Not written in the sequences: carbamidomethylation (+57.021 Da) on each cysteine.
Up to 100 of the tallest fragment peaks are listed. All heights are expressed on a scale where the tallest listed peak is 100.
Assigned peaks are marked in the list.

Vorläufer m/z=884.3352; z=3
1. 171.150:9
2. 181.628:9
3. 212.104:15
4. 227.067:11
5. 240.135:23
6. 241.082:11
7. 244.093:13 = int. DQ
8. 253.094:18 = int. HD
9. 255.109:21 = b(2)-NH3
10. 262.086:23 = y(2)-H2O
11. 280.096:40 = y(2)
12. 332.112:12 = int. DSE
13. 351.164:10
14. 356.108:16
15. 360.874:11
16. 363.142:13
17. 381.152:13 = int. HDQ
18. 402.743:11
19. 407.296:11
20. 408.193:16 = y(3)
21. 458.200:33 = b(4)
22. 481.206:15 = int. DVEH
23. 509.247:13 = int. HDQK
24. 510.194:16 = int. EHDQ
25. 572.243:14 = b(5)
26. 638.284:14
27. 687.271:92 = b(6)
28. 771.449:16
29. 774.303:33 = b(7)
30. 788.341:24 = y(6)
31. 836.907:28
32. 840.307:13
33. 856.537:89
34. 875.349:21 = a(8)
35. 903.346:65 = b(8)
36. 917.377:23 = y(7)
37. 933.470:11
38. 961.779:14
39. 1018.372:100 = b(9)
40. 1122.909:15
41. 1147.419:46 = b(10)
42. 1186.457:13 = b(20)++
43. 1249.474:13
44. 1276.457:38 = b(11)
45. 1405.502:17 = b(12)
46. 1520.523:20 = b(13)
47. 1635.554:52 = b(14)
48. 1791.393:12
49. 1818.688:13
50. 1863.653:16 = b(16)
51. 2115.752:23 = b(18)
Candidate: DRADNDSEDEEEDDVEHDQKCT - 0.99
Modified residues: only the fixed ones
Elemental formula: C100H151N31O52S
Calculated mass: 2649.9845 Da
Bond coverage: 16 of 21
Protein match: Chitin-binding domain protein cbd-1 (cbd-1, O45599)
Protein positions: 1012-1033
Species: Caenorhabditis elegans
Measured neutral mass: 2649.984 Da

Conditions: The sample material stems from Caenorhabditis elegans. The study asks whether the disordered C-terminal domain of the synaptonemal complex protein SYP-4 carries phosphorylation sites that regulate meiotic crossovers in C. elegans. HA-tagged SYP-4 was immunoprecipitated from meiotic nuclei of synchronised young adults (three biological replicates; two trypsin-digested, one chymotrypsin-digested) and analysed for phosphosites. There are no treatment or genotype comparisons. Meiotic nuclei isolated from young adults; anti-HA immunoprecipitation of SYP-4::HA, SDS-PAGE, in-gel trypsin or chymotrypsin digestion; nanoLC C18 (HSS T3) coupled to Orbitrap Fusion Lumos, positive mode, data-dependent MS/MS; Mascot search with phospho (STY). Recorded for this sample: strain: syp-4::ha(ie29); gfp::cosa-1(meIs8); genotype: HA-tagged SYP-4, GFP-tagged COSA-1; material: meiotic nuclei from germline; time: young adult (48 hours after L1); medium: peptone-enriched nematode growth medium with E. coli OP50; treatment: bait: anti-HA antibody (SYP-4::HA); extract: anti-HA immunoprecipitation, in-gel digestion. Proteins were subjected to digestion with chymotrypsin.